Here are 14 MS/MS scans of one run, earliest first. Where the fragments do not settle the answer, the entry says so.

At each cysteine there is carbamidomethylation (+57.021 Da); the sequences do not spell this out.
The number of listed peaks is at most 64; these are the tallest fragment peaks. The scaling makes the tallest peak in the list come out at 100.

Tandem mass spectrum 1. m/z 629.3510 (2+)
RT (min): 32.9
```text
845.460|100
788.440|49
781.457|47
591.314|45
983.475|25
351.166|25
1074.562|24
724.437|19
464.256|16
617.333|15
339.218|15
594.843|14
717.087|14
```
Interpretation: IADIGPNIIM(+15.99)GK (confidence 0.90)
Peak annotations: y3 351.166, y4 464.256, y7 788.440, y8 845.460, y7-64 724.437, y8-64 781.457

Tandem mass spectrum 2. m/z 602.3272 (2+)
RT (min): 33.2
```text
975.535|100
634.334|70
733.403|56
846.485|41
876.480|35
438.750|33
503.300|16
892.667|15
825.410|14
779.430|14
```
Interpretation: VEELVMNTLR (confidence 0.99)
Peak annotations: y4 503.300, y5 634.334, y6 733.403, y7 846.485, y8 975.535

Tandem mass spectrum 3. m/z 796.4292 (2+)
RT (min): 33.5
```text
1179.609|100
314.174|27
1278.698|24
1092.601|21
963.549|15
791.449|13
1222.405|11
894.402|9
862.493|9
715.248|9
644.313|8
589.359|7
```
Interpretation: EALVSETATTSIELK (confidence 0.90)
Peak annotations: y5 589.359, y7 791.449, y8 862.493, y9 963.549, y10 1092.601, y11 1179.609, y12 1278.698, b3 314.174

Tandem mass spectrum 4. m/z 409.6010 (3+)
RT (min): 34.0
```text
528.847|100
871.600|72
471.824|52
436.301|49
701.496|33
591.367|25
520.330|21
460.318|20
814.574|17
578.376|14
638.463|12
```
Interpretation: AVNAGLLKILSK (confidence 0.99)
Peak annotations: y4 460.318, y6 701.496, y7 814.574, y8 871.600, y8^2 436.301, y9^2 471.824, y10^2 528.847, y11^2 578.376, y10-17^2 520.330

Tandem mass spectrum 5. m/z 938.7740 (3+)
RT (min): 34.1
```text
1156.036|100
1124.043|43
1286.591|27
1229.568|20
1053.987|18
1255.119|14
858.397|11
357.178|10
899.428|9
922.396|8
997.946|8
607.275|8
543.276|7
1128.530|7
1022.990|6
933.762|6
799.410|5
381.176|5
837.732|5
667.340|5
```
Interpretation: LENFGFIQFRPGGEYHSNNPEM(+15.99)SK (confidence 0.90)
Peak annotations: y5 607.275, y8 922.396, y18^2 1053.987, y20^2 1156.036, y21^2 1229.568, y22^2 1286.591, b3 357.178, y5-64 543.276, y8-64 858.397

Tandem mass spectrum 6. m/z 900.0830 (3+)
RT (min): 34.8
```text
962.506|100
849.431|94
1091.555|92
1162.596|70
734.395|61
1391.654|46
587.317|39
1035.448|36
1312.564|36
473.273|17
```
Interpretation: IGMGGGAASSM(+15.99)VSGQNDAELDFNAVQR (confidence 0.45) or IGM(+15.99)GGGAASSMVSGQNDAELDFNAVQR (confidence 0.45)
Peak annotations, taking the likeliest candidate: y5 587.317, y6 734.395, y7 849.431, y8 962.506, y9 1091.555, y10 1162.596, y12 1391.654, b12 1035.448

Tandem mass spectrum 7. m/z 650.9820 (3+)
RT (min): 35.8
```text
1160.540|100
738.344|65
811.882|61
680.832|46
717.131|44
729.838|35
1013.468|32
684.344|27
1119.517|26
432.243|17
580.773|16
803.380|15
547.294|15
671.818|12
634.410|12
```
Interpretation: TGGLFDTVFDVDHDKER (confidence 0.90)
Peak annotations: y4 547.294, y5 684.344, y8 1013.468, y9 1160.540, y9^2 580.773, y11^2 680.832, y12^2 738.344, y13^2 811.882, y11-18^2 671.818, y12-17^2 729.838

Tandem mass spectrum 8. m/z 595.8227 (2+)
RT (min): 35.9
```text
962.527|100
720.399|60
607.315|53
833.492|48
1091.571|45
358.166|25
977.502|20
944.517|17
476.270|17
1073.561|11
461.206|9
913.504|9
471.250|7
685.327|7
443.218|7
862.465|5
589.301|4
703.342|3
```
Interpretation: VEELIMDTLK (confidence 0.99)
Peak annotations: y4 476.270, y5 607.315, y6 720.399, y7 833.492, y8 962.527, y9 1091.571, b3 358.166, b4 471.250, y5-18 589.301, y8-18 944.517, y9-18 1073.561, IMDT internal 461.206

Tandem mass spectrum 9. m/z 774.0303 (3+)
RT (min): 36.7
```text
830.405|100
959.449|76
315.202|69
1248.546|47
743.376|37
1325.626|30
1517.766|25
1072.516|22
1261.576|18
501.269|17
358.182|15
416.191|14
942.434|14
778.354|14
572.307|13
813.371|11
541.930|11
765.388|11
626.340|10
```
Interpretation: MGINPIMM(+15.99)SAGELESGNAGEPAK (confidence 0.50) or MGINPIM(+15.99)MSAGELESGNAGEPAK (confidence 0.40)
Peak annotations, taking the likeliest candidate: y3 315.202, y5 501.269, y6 572.307, y8 743.376, y9 830.405, y10 959.449, y11 1072.516, b4 416.191, b6 626.340, b12 1248.546, y9-17 813.371, y10-17 942.434

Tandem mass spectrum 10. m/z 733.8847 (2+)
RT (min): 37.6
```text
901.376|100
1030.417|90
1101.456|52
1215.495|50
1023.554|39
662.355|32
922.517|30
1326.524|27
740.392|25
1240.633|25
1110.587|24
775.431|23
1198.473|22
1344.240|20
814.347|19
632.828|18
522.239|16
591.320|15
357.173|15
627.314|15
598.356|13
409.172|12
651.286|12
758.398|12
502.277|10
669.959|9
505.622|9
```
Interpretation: LNESTFIASLM(+15.99)PK (confidence 0.50) or LNESTFLASLM(+15.99)PK (confidence 0.50)
Peak annotations, taking the likeliest candidate: y5 591.320, y6 662.355, y7 775.431, y8 922.517, y9 1023.554, y10 1110.587, b3 357.173, y6-64 598.356, y7-17 758.398

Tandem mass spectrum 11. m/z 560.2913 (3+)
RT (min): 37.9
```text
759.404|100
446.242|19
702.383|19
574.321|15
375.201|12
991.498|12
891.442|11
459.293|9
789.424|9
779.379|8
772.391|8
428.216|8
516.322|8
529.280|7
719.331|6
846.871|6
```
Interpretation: FLNALETMGGADQLAK (confidence 0.99)
Peak annotations: y4 459.293, y5 574.321, y7 702.383, y8 759.404, y10 991.498, b3 375.201, b4 446.242, b7 789.424, b7-17 772.391, NALE internal 428.216

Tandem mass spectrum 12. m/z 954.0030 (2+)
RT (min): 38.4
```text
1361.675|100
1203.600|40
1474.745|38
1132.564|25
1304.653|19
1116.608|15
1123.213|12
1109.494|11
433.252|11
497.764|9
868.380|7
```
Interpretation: FTIALGTAGQDLNLSTER (confidence 0.90)
Peak annotations: y10 1132.564, y11 1203.600, y12 1304.653, y13 1361.675, y14 1474.745, b4 433.252

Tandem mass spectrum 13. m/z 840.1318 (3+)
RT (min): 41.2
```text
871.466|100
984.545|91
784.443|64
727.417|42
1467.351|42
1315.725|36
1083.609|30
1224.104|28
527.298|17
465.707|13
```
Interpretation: GNILEVGPQNVSQVVLSGPVLNER (confidence 0.60)
Peak annotations: y6 727.417, y7 784.443, y8 871.466, y9 984.545, y10 1083.609

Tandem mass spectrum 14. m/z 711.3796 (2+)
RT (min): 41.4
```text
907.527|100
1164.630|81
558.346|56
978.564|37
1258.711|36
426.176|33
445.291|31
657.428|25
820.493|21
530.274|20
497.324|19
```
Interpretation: EQWASYVLNAIK (confidence 0.90)
Peak annotations: y6 657.428, y7 820.493, y8 907.527, y9 978.564, y10 1164.630, b3-18 426.176

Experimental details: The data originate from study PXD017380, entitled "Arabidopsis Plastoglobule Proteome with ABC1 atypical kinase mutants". The analysed material came from Arabidopsis thaliana. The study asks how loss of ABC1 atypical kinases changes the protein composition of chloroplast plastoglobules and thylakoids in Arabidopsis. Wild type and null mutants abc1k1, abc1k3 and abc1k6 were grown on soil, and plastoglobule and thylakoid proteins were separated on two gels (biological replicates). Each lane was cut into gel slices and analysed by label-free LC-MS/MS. Digestion of the proteins employed trypsin. The experiment used Q Exactive as its mass spectrometer.